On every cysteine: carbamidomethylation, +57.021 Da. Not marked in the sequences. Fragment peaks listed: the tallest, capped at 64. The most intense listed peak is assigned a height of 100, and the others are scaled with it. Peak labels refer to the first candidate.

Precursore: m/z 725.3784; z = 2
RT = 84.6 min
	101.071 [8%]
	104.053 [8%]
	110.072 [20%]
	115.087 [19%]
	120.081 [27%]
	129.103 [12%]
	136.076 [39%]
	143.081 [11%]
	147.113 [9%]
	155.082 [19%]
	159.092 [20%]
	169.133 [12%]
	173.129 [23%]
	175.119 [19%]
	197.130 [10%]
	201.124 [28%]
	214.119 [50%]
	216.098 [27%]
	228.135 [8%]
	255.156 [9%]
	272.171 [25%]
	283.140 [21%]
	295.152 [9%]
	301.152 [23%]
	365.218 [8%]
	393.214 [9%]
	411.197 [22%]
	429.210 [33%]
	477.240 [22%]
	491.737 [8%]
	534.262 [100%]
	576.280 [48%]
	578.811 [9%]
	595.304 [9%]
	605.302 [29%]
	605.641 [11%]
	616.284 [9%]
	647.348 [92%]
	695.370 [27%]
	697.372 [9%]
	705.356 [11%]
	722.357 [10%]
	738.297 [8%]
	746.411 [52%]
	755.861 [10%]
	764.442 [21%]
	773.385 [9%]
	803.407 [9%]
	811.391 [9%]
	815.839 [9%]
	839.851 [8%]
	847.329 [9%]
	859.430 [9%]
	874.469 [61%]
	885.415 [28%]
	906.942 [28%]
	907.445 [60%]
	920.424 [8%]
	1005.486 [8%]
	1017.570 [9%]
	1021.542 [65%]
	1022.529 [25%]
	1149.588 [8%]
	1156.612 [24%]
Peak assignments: 175.119 [y1], 477.240 [y4], 534.262 [y5], 647.348 [y6], 746.411 [y7], 874.469 [y8], 1021.542 [y9], 1149.588 [y10], 214.119 [b2], 301.152 [b3], 429.210 [b4], 576.280 [b5], 803.407 [b7], 283.140 [b3-H2O], 411.197 [b4-H2O], 173.129 [internal-IS-CO], 201.124 [internal-IS], 216.098 [internal-SQ], 228.135 [internal-QV], 101.071 [imm(Q)], 120.081 [imm(F)]
Top candidate: [+43.0058]-GISQFQVLGSQSR
Estimated probability: 0.99
Molecular formula: C61H100N20O21
Calculated monoisotopic mass: 1448.7372 Da
Precursor mass error: +3.5 ppm
Intensity explained: 53%
Source protein: AT-rich interactive domain-containing protein 5B (ARID5B, Q14865)
Organism: Homo sapiens

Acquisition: Taxon: Homo sapiens. Recorded for this sample: strain: U2OS; extract: His10-SUMO-2 conjugate purification (denaturing). The digesting enzyme was trypsin. The peptide ions were fragmented by HCD.